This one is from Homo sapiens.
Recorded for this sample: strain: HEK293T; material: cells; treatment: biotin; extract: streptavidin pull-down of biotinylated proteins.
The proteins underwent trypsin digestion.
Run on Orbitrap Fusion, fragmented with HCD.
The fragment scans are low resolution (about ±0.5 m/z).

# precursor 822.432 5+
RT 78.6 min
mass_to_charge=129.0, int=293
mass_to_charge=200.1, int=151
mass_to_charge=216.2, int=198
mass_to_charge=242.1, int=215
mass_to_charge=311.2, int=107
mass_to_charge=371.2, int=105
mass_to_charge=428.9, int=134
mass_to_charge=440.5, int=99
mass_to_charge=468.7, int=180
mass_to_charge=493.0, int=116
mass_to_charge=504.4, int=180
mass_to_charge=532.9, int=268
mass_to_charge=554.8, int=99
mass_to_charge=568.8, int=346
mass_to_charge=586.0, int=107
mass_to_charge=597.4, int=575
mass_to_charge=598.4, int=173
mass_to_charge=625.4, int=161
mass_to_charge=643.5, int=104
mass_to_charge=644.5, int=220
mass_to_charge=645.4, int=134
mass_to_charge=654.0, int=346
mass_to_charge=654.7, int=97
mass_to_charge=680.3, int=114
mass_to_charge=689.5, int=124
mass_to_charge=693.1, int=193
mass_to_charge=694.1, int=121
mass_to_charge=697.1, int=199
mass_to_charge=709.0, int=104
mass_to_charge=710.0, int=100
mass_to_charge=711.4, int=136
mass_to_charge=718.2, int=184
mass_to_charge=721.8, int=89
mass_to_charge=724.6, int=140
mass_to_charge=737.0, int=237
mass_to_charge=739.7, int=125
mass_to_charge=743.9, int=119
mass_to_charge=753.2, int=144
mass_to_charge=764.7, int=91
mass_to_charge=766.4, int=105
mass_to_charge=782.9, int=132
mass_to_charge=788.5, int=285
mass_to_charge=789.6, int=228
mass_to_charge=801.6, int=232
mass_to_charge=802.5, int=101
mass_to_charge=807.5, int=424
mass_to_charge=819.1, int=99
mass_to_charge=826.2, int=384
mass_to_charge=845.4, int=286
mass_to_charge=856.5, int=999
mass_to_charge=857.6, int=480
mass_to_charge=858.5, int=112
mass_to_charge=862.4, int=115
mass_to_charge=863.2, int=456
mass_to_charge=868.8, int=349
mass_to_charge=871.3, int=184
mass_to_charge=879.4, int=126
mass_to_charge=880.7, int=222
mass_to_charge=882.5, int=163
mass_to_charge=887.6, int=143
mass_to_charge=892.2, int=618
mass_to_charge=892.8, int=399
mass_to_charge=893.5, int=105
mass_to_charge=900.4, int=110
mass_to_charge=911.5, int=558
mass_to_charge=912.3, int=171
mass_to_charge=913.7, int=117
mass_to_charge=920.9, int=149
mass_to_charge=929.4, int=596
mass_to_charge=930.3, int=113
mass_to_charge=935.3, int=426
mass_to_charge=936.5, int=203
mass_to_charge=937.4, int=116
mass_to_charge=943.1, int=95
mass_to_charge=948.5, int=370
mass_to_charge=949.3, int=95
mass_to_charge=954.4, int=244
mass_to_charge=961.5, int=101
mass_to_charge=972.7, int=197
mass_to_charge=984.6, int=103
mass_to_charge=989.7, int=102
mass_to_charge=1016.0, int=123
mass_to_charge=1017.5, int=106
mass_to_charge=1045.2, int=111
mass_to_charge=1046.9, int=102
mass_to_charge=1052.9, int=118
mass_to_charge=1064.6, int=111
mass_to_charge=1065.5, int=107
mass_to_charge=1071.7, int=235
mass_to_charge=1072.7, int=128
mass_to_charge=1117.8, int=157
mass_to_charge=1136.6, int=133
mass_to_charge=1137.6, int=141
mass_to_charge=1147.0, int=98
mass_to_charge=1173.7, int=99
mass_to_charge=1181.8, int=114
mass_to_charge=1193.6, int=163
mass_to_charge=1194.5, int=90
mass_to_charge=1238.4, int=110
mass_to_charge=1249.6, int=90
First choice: KLHEEEIQELQAQIQEQH[Carbamidomethyl]VQIDVDVSKPDLTAALR
Confidence in the match: weak, 45%
Runners-up: KLHEEEIQELQAQIQE[Carbamidomethyl]QHVQIDVDVSKPDLTAALR - very weak, 10%; KLH[Carbamidomethyl]EEEIQELQAQIQEQHVQIDVDVSKPDLTAALR - very weak, 5%
Localization is not certain.
Neutral mass: 4107.124 Da
Peak labels for the first candidate: 242.1 is b2; 428.9 is y8²⁺; 440.5 is b7²⁺; 504.4 is b8²⁺; 568.8 is b9²⁺; 625.4 is b10²⁺; 644.5 is y6; 689.5 is b11²⁺; 766.4 is b6; 819.1 is prec-H2O⁵⁺; 856.5 is y8; 857.6 is y8 13C; 879.4 is b7; 911.5 is y24³⁺ or y17-H2O²⁺; 984.6 is y9; 1017.5 is y18²⁺; 1071.7 is y10; 1072.7 is y10 13C; 1136.6 is b9; 1249.6 is b10